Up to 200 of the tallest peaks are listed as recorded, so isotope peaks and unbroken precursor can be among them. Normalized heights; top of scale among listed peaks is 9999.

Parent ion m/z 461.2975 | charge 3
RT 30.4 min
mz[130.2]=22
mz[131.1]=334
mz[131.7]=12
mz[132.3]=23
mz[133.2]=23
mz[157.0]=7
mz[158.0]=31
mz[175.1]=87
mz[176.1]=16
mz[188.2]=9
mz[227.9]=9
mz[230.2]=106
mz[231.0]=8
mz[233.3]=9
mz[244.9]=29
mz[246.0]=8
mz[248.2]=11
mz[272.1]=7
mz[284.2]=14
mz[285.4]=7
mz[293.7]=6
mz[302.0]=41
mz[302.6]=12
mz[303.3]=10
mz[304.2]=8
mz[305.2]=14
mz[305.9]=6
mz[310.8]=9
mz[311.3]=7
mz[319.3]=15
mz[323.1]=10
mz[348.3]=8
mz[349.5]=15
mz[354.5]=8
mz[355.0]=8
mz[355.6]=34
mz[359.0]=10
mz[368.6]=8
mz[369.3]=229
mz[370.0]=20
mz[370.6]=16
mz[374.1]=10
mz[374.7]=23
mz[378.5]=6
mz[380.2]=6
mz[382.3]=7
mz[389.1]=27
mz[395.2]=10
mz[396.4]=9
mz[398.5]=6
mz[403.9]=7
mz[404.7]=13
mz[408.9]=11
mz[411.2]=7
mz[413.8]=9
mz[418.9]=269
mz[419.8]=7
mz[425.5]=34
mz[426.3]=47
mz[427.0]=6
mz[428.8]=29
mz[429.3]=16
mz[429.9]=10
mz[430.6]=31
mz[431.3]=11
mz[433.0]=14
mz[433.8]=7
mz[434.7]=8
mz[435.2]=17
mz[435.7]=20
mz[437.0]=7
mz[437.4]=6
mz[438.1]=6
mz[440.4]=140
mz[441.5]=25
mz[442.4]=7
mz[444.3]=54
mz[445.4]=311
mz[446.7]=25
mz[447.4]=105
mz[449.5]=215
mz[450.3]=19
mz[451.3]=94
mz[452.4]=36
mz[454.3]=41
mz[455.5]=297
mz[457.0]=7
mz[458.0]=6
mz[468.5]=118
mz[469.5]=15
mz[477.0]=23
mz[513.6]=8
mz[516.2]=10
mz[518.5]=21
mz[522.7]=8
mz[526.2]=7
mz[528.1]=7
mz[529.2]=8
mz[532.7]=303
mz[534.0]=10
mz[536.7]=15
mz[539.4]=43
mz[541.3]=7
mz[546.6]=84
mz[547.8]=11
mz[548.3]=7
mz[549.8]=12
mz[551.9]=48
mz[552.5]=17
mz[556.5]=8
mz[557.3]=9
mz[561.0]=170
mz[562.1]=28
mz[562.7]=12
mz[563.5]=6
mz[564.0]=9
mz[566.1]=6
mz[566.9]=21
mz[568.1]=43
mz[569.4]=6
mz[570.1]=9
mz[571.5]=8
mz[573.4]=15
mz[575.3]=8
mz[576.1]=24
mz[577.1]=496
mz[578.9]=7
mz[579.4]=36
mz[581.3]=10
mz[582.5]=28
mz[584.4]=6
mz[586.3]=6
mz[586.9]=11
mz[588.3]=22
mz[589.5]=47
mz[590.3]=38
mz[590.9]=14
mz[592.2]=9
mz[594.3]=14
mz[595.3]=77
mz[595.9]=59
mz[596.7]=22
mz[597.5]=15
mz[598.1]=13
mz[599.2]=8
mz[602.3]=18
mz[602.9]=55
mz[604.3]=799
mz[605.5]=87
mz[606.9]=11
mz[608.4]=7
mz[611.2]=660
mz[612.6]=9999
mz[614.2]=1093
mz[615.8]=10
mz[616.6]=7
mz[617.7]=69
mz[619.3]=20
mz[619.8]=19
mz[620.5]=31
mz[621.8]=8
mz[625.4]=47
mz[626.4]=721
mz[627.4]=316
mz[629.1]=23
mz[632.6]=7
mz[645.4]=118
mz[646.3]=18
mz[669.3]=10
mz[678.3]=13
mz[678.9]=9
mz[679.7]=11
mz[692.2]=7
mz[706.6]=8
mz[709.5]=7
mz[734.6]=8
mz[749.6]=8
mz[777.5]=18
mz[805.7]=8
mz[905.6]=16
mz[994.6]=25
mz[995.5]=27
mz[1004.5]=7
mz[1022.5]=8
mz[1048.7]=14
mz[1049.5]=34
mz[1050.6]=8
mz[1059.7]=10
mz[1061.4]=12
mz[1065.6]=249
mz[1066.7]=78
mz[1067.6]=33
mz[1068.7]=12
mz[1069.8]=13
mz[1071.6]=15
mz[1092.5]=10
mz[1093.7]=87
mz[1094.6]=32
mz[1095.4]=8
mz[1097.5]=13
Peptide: [TMTpro]-K[TMTpro]VVQGSR 90%
Elemental formula: C48[13C]14H110N14[15N]4O16 | Calculated monoisotopic mass: 1380.8698 Da | Mass error: +0.6 ppm | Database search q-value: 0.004 | Species: Mus musculus | Neutral mass: 1380.871 Da
Labelled peaks: {"604.3": "b6²⁺", "532.7": "b4²⁺", "455.5": "p-H2O³⁺", "418.9": "b2²⁺", "369.3": "b1²⁺"}

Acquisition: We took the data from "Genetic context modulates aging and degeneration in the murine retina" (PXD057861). The analysed material came from Mus musculus. Recorded for this sample: material: retina; mixed conditions: nine mouse strains at 4, 12 and 18 months, both sexes, plus pooled carrier channel. The protease used was trypsin. Acquisition: CID on Orbitrap Eclipse. Low-resolution MS/MS; allow 0.5 m/z on fragment masses.